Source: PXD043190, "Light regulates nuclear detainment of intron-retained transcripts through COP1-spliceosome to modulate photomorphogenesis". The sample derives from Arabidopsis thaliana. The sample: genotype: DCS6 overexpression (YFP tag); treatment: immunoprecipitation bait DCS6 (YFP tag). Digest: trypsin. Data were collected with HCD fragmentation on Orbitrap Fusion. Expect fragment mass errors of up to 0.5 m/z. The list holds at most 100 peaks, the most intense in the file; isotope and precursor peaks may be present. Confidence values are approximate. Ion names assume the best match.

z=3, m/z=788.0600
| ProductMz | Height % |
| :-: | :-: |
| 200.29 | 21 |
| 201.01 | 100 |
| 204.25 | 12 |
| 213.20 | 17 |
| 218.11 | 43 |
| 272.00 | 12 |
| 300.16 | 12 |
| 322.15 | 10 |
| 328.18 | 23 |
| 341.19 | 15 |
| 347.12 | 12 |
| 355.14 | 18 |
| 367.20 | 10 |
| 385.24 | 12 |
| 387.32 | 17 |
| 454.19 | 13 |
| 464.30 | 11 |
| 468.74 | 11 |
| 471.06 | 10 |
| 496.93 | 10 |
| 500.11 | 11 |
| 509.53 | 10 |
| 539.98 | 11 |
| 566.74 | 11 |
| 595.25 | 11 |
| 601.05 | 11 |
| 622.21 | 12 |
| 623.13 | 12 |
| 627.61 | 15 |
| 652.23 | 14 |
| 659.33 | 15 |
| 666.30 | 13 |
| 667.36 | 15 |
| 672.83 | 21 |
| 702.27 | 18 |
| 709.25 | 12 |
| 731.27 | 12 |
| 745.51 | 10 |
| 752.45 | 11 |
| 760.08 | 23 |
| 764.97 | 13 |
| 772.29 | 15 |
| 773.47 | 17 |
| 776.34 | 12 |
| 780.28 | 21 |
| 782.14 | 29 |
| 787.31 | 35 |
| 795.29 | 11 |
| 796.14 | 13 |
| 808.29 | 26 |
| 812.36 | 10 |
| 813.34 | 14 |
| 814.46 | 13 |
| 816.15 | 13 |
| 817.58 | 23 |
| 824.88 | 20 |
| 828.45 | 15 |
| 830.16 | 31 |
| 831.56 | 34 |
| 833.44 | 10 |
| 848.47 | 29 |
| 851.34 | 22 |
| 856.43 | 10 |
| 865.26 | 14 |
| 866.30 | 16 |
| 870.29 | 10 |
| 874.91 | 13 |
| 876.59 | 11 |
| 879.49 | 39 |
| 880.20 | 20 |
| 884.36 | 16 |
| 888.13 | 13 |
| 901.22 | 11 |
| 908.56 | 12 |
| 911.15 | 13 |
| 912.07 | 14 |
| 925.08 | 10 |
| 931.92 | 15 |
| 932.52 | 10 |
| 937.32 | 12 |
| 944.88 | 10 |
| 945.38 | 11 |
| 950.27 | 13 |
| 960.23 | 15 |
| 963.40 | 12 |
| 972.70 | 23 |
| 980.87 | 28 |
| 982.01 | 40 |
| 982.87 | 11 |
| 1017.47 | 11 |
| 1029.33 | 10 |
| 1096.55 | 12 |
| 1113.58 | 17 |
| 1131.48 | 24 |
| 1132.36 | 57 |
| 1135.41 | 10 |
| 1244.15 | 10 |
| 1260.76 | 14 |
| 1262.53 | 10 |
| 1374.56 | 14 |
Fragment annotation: 201.01 y2-NH3+, 1132.36 y22++, 218.11 y2+, 982.01 y19++, 831.56 y16++ or b16++, 830.16 b8+, 328.18 b3+, 213.20 b2+, 1113.58 b10+, 931.92 y18++, 813.34 b8-NH3+, 888.13 b17++, 731.27 b14++, 300.16 a3+, 812.36 b8-H2O+
Candidates, best first:
1. VLDATSNEPWGPHGSLLADLAQA (confidence 99%)
Modified residues: none
Precursor mass error: -0.8 ppm
Share of listed intensity explained: 26%
Cleavages seen: 10 of 22
Measured neutral mass: 2361.158 Da
Order not fixed by the main ion series: S6-E8, P9-W10, G11-G14, S15-L17, A18-A21, Q22-A23